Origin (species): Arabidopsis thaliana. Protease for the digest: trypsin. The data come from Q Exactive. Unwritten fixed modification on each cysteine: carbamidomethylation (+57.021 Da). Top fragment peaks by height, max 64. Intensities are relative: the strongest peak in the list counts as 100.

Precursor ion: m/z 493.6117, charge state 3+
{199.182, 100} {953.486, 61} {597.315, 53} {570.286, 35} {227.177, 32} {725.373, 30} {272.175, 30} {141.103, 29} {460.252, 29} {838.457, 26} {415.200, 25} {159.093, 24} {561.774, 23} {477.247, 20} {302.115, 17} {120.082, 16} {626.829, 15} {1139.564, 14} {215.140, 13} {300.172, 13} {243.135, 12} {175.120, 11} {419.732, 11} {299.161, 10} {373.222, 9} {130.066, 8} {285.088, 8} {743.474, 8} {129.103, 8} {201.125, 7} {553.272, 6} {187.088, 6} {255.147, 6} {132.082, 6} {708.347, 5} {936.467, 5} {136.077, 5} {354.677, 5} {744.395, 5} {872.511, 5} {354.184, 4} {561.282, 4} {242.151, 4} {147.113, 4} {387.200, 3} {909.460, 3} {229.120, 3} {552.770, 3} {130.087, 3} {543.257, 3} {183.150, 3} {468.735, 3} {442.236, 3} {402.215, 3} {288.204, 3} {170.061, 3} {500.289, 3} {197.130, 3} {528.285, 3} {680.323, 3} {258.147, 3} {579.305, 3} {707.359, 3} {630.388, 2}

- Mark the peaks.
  [(159.093, "immonium W"), (175.120, "y1"), (199.182, "a2"), (201.125, "internal-DL-CO"), (227.177, "b2"), (229.120, "internal-DL"), (242.151, "internal-LQ"), (255.147, "y2-NH3"), (272.175, "y2"), (299.161, "y5++"), (300.172, "internal-IW"), (302.115, "internal-WD"), (354.184, "y6-H2O++"), (354.677, "y6-NH3++"), (373.222, "y3"), (415.200, "internal-IWD"), (419.732, "y7++"), (460.252, "y4"), (468.735, "y8-NH3++"), (477.247, "y8++"), (528.285, "internal-IIWD"), (543.257, "internal-WDLQ"), (561.282, "y9-H2O++"), (561.774, "y9-NH3++"), (570.286, "y9++"), (579.305, "y5-H2O"), (597.315, "y5"), (626.829, "y10++"), (707.359, "y6-H2O"), (708.347, "y6-NH3"), (725.373, "y6"), (838.457, "y7"), (936.467, "y8-NH3"), (953.486, "y8"), (1139.564, "y9")]

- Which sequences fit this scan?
  LIIWDLQHSTPR
ID confidence: firm
Close rivals: -

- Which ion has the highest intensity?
  The ion observed at m/z 199.182 is a2. It represents the first 2 residues (LI), charge 1+, minus CO.

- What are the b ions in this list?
  b2.

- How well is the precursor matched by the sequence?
  The deviation from the calculated m/z of 493.6087 is +6.2 ppm.

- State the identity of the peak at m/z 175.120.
  For m/z 175.120, the assignment is y1: the last residue (R), charge 1+.